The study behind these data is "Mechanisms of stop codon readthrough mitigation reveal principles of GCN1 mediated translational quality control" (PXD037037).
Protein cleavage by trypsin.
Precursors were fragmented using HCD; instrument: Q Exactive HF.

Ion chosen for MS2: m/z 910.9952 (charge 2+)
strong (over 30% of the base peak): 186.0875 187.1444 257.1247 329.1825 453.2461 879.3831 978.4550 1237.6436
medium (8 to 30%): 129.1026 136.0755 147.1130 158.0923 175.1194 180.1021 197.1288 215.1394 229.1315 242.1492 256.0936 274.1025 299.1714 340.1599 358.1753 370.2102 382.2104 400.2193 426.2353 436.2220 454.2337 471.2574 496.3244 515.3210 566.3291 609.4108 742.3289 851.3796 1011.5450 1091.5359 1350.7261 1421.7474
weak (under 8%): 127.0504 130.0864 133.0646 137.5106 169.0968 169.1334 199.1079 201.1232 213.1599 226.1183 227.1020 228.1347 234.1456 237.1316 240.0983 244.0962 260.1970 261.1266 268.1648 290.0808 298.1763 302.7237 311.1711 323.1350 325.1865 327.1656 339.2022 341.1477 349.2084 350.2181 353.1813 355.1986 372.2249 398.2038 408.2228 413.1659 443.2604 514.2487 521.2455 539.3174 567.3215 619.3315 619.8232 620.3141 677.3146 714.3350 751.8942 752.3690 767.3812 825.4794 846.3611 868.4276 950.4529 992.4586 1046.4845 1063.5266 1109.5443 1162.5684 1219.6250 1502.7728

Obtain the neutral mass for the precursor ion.
Applying (m/z − 1.00728) × 2 yields 1819.976 Da.

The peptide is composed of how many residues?
It contains 17 residues.

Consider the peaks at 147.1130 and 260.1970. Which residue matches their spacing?
The distance between the peaks is 113.0840, which fits the residue mass of leucine or isoleucine (L/I), 113.0841.

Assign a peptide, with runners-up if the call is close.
{"TINAALPEGESELHVLK": 0.99}

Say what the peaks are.
y11	1237.6436
a2	187.1444
NAA internal	257.1247
b5-H2O	453.2461
NA internal	186.0875
b3	329.1825
b4	400.2193
b2	215.1394
b5	471.2574
y4	496.3244
y12	1350.7261
b5-NH3	454.2337
GES-H2O internal	256.0936
b2-H2O	197.1288
y1	147.1130
b4-H2O	382.2104
y1-H2O	129.1026
y5	609.4108
y9	1011.5450
INAA internal	370.2102
b6-H2O	566.3291
GES internal	274.1025
INA internal	299.1714
NA-CO internal	158.0923
y11++	619.3315
y11-H2O	1219.6250
IN internal	228.1347
LHV internal	350.2181
y7	825.4794
y2	260.1970
a4	372.2249
y1-NH3	130.0864
PEGE internal	413.1659
a5	443.2604
b3-H2O	311.1711
PE-CO internal	199.1079
PE internal	227.1020
VL internal	213.1599

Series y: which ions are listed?
y1, y2, y4, y5, y7, y9, y11 and y12.

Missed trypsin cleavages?
No, none.

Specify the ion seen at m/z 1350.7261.
It is y12 at m/z 1350.7261: the last 12 residues (LPEGESELHVLK), charge 1+.